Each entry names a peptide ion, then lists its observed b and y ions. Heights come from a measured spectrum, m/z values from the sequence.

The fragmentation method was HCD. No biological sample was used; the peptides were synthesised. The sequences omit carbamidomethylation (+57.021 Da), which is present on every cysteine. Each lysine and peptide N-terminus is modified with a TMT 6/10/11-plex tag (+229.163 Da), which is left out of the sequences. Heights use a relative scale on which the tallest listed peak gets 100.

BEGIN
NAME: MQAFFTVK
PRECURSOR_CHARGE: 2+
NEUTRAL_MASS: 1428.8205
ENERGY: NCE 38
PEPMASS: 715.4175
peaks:
361.211 79 "b1"
376.276 100 "y1"
475.344 35 "y2"
489.269 72 "b2"
560.306 54 "b3"
576.392 42 "y3"
707.375 49 "b4"
723.460 35 "y4"
854.443 25 "b5"
870.529 23 "y5"
941.566 19 "y6"
955.491 23 "b6"
1054.559 10 "b7"
1069.624 16 "y7"
END

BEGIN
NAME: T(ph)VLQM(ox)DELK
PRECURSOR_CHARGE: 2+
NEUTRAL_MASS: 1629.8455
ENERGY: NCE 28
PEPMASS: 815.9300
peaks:
376.276 81 "y1"
411.184 100 "b1"
489.360 47 "y2"
510.253 27 "b2"
618.402 93 "y3"
623.337 57 "b3"
733.429 29 "y4"
751.395 36 "b4"
880.465 26 "y5"
898.431 6 "b5"
1008.523 25 "y6"
1013.458 21 "b6"
1121.607 31 "y7"
1142.500 5 "b7"
1220.676 29 "y8"
1255.584 9 "b8"
END

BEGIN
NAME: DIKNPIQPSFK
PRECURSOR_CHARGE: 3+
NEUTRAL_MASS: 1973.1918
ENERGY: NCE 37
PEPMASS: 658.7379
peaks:
345.197 20 "b1"
354.218 4 "y4++"
376.276 23 "y1"
408.273 12 "b3++"
458.281 7 "b2"
465.295 84 "b4++"
513.821 55 "b5++"
523.344 17 "y2"
570.363 58 "b6++"
610.376 22 "y3"
634.392 52 "b7++"
707.429 100 "y4"
726.435 2 "b9++"
758.966 3 "y9++"
815.539 8 "b3"
835.488 15 "y5"
929.582 13 "b4"
948.572 2 "y6"
1026.635 2 "b5"
1045.624 8 "y7"
1139.719 4 "b6"
1159.667 3 "y8"
1267.777 4 "b7"
END

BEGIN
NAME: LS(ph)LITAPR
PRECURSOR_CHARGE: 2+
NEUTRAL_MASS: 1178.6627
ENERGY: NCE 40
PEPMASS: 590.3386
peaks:
175.119 94 "y1"
272.172 97 "y2"
343.209 56 "y3"
343.254 100 "b1"
444.257 82 "y4"
510.253 17 "b2"
557.341 48 "y5"
623.337 6 "b3"
670.425 74 "y6"
736.421 18 "b4"
837.423 4 "y7"
END